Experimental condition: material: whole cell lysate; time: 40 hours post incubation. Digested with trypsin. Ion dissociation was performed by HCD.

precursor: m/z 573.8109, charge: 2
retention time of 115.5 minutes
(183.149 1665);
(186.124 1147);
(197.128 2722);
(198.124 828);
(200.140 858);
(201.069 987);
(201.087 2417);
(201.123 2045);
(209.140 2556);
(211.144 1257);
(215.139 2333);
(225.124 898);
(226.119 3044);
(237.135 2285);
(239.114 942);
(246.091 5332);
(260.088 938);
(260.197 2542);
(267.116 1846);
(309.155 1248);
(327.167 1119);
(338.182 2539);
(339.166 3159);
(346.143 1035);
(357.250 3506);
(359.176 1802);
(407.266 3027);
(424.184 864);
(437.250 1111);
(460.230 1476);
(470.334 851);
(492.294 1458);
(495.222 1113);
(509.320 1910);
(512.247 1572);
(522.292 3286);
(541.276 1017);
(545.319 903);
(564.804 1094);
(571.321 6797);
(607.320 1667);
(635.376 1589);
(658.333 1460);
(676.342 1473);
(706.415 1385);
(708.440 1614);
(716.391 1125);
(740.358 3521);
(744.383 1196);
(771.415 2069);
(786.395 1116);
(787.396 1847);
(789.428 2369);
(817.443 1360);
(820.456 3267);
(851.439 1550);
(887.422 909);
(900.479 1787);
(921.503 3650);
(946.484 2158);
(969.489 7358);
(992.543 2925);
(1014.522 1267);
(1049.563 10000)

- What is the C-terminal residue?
  The residue is lysine (K).

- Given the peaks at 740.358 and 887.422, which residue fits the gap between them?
  The distance between the peaks is 147.064, which fits the residue mass of phenylalanine (F), 147.068.

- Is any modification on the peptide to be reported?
  No reportable modification.

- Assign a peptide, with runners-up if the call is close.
  PGATNAIDFLK - 0.99

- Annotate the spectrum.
  1049.563 [y10]; 921.503 [y8]; 740.358 [b8]; 522.292 [y4]; 820.456 [y7]; 226.119 [b3]; 407.266 [y3]; 992.543 [y9]; 260.197 [y2]; 607.320 [b7-H2O]; 635.376 [y5]; 512.247 [b6]; 706.415 [y6]; 309.155 [b4-H2O]; 327.167 [b4]; 495.222 [b6-NH3]; 564.804 [p-H2O^2]; 887.422 [b9]; 424.184 [b5-NH3]; 198.124 [a3]